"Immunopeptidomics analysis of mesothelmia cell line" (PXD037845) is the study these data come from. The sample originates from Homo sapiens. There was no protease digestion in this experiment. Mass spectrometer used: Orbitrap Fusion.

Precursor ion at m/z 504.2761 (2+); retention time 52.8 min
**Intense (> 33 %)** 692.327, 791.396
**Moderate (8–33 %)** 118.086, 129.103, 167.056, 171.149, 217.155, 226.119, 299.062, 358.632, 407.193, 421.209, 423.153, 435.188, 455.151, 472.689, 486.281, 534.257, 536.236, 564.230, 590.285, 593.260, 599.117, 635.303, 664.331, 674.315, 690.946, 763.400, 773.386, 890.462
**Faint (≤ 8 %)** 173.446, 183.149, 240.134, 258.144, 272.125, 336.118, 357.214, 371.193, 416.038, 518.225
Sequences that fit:
1. KEYDGVVVV, 99%
Modified residues: none; Molecular formula: C46H74N10O15; Calculated monoisotopic mass: 1006.5335 Da; Precursor error: +4.1 ppm; Explained intensity: 65%; Cleavages seen: 7 of 8; Protein: NADH-ubiquinone oxidoreductase chain 6 (MT-ND6, P03923); Taxon: Homo sapiens; Residues the ladder does not order: K1-E2
What each peak is: y1 at 118.09, y2 at 217.16, b2 at 258.14, b3 at 421.21, b4 at 536.24, b5 at 593.26, b6 at 692.33, b7 at 791.40, b8 at 890.46, b2-H2O at 240.13, b4-H2O at 518.23, b6-H2O at 674.32, b7-H2O at 773.39, a6 at 664.33, a7 at 763.40, internal DGV at 272.13, internal YDG at 336.12, internal DGVV at 371.19, internal YDGV at 435.19